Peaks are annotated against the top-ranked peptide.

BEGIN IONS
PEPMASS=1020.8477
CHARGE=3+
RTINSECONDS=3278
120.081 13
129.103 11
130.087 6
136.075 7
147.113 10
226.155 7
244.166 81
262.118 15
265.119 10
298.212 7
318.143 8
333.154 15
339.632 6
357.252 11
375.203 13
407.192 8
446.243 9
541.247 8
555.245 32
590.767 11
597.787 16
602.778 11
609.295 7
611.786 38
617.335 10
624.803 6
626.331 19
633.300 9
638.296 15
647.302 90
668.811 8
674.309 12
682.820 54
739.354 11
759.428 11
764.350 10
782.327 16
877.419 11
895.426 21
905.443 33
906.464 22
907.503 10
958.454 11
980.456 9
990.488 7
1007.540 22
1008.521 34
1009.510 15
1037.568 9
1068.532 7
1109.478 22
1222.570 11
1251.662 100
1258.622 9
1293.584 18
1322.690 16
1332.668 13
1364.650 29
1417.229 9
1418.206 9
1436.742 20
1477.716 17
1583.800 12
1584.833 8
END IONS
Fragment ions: 147.113: y1 +K | 244.166: y2 +P | 357.252: y3 +I | 759.428: y7 | 1007.540: y9 +TF | 1251.662: y11 +PF | 626.331: y11^2 | 1322.690: y12 +A | 1436.742: y13 +N | 1583.800: y14 +F | 265.119: b2 +YT | 407.192: b4 +AA | 764.350: b7 +DKN | 1109.478: b10 +SEE | 555.245: b10^2 | 1222.570: b11 +L | 611.786: b11^2 | 1293.584: b12 +A | 647.302: b12^2 | 1364.650: b13 +A | 682.820: b13^2 | 1477.716: b14 +I | 739.354: b14^2 | 905.443: b17^2 +FNA | 129.103: y1-H2O | 130.087: y1-NH3 | 226.155: y2-H2O | 617.335: y11-H2O^2 | 318.143: b3-H2O | 633.300: b6-NH3 | 602.778: b11-H2O^2 | 638.296: b12-H2O^2 | 674.309: b13-NH3^2 | 262.118: internal FN | 333.154: internal FNA | 375.203: internal IFN | 446.243: internal AIFN | 120.081: immonium F | 136.075: immonium Y
Best hit: YTAADKNSEELAAIFNAPFTFSSDLIPK
How sure: 0.99
Modified residues: none; Chemical formula: C140H210N32O45; Calculated monoisotopic mass: 3059.5128 Da; Mass error: +2.8 ppm; Bonds covered: 16 of 27; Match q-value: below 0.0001; Protein match: Succinylglutamate desuccinylase/aspartoacylase (Celly_1404, F0RHW7); Residues: 160-187; Taxon: Cellulophaga lytica; Measured neutral mass: 3059.521 Da

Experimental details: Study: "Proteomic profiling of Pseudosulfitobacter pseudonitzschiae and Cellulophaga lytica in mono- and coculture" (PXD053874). Organisms in this study: Cellulophaga lytica and Pseudosulfitobacter pseudonitzschiae. The sample: material: cells from agar colonies; medium: RMAR agar (1.2% agar). Protease for the digest: trypsin. Instrument and fragmentation method: Orbitrap Exploris 480, HCD.